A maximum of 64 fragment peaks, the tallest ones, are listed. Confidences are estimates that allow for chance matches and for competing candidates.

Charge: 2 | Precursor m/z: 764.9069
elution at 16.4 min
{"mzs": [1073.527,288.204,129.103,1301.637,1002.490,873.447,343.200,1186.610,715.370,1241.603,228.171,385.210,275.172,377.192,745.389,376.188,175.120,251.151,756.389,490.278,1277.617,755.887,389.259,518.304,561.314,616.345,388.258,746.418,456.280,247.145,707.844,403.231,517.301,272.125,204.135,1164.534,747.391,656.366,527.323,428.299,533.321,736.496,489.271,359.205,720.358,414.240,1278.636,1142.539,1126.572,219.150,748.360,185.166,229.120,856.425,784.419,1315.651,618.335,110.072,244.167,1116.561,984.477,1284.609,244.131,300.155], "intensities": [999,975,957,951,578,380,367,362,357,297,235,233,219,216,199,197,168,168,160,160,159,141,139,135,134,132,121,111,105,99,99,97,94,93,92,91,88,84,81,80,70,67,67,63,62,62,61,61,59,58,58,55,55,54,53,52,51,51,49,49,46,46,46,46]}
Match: VKDIAEQENVDIR
Match probability: 99%
Cleavages seen: 11 of 12 | Source protein: Translation initiation factor IF-2 (infB, Q72ER1) | Taxon: Nitratidesulfovibrio vulgaris | Precursor neutral mass: 1527.799 Da | Order not shown by the fragments: N9-V10
Fragment ions: 175.120 (y1) | 228.171 (b2) | 229.120 (DI internal) | 244.131 (KD internal) | 288.204 (y2) | 300.155 (DIA internal) | 343.200 (b3) | 403.231 (y3) | 456.280 (b4) | 527.323 (b5) | 616.345 (y5) | 656.366 (b6) | 715.370 (y12^2) | 745.389 (y6) | 756.389 (precursor-17^2) | 784.419 (b7) | 856.425 (y7-17) | 873.447 (y7) | 984.477 (y8-18) | 1002.490 (y8) | 1073.527 (y9) | 1126.572 (b10) | 1186.610 (y10) | 1241.603 (b11) | 1284.609 (y11-17) | 1301.637 (y11)

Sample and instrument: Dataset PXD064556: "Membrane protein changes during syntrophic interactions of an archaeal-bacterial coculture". Species listed for the study: Nitratidesulfovibrio vulgaris str. Hildenborough and Methanococcus maripaludis S2. Sample details: material: whole cells; medium: CCMA medium, anaerobic, 37 °C; time: stationary phase. The proteins underwent trypsin digestion. Fragmentation was carried out by HCD, with Orbitrap Exploris 480 as the instrument.